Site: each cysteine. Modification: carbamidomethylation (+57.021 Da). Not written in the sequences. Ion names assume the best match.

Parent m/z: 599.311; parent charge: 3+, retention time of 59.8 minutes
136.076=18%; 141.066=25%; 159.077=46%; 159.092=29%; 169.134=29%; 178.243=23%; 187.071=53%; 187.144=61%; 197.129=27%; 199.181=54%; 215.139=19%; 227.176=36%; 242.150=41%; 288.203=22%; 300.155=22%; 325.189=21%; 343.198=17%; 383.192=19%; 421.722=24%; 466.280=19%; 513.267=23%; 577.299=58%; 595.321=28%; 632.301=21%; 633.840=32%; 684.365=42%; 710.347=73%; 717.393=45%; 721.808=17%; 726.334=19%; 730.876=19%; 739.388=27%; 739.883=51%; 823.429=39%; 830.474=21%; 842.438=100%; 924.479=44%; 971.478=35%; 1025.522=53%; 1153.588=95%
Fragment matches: y3 = 466.280; y4 = 595.321; y5 = 710.347; y6 = 823.429; y7 = 924.479; y8 = 1025.522; y8 2+ = 513.267; y10 = 1153.588; y10 2+ = 577.299; y11 2+ = 633.840; y12 2+ = 684.365; b2 = 187.071; b3 = 300.155; y13-H2O 2+ = 739.388; y13-NH3 2+ = 739.883; a2 = 159.077; internal TI-CO = 187.144; internal TI-H2O = 197.129; internal TI = 215.139; internal LQ = 242.150; internal LQT-H2O = 325.189; internal LQT = 343.198; imm Y = 136.076
Likeliest peptide: GELQTIGATTIDEYRK with an M+1 precursor (favoured); else GELQ(deam)TIGATTIDEYRK (outside chance)
A deamidated peptide is hard to tell from a heavier isotope of the unmodified one.
Observed mass: 1794.911 Da (M+1 peak)

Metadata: The sample was taken from Moorella thermoacetica ATCC 39073. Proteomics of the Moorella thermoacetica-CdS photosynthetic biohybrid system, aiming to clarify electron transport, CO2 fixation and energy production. The proteins underwent trypsin digestion. MS2 spectra: HCD, acquired on Orbitrap Fusion Lumos.